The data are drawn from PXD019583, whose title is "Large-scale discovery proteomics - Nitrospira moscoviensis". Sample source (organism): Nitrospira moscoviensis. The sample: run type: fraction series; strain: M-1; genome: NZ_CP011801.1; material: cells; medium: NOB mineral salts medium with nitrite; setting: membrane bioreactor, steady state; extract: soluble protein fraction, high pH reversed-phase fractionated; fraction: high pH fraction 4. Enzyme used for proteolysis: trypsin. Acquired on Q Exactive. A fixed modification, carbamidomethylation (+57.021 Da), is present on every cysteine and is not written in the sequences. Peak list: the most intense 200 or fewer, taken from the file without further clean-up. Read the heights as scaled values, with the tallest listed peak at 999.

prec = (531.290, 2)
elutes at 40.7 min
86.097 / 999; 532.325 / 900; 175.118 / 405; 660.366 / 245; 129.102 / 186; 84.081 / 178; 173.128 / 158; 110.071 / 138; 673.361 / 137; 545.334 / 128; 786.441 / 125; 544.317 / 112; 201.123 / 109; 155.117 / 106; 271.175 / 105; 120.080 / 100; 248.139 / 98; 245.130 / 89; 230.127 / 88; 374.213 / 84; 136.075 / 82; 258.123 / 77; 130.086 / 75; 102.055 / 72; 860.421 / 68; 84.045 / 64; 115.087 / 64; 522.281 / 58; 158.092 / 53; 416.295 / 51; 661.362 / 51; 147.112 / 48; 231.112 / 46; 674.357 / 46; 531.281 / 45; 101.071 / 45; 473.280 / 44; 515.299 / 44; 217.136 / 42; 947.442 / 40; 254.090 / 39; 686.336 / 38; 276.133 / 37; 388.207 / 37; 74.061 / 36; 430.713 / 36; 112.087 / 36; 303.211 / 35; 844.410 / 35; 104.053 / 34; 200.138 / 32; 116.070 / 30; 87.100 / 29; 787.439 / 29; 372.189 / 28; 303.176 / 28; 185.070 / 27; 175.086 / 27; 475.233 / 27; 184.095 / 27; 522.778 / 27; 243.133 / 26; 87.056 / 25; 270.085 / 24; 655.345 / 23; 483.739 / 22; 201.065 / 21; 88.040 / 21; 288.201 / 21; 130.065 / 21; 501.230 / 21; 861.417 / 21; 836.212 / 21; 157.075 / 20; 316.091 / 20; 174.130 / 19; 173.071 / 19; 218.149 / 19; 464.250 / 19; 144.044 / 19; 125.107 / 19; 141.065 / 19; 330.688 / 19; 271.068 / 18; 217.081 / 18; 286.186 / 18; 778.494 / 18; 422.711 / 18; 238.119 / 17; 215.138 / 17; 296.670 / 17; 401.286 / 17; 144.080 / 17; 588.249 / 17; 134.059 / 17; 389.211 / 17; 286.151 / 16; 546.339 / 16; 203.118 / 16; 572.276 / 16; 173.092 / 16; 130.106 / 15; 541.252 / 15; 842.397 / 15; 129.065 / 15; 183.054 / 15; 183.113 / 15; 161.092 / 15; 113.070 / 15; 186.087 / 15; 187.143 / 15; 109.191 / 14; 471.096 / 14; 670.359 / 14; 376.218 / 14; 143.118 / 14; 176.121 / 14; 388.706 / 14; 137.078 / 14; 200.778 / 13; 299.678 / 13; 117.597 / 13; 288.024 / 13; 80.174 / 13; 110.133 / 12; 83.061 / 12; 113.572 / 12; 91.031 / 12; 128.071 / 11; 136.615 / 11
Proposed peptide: QFIEAVAAGR
Conf.: secure
Other candidates: none close
Modifications: none
Chemical formula: C47H76N14O14
Cleavages seen: 7 of 9
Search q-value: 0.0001
Protein match: Putative Peptidase S49, signal peptide peptidase SppA (NITMOv2_0360, A0A0K2G741)
Position in protein: 201-210
Peak identities: 84.05 = immonium E-H2O | 86.10 = immonium L/I | 87.10 = immonium L/I 13C | 101.07 = a1 | 102.06 = immonium E | 112.09 = immonium R-NH3 | 120.08 = immonium F | 129.07 = internal AG | 158.09 = y1-NH3 | 175.12 = y1 | 176.12 = y1 13C | 215.14 = internal IE-CO | 243.13 = internal IE | 248.14 = a2 | 258.12 = b2-H2O | 276.13 = b2 | 286.15 = y3-NH3 | 303.18 = y3 | 372.19 = b3-NH3 | 374.21 = y4 | 473.28 = y5 | 501.23 = b4-NH3 | 522.28 = prec-H2O++ | 544.32 = y6 | 655.35 = y7-H2O | 670.36 = b6-H2O | 673.36 = y7 | 786.44 = y8 | 787.44 = y8 13C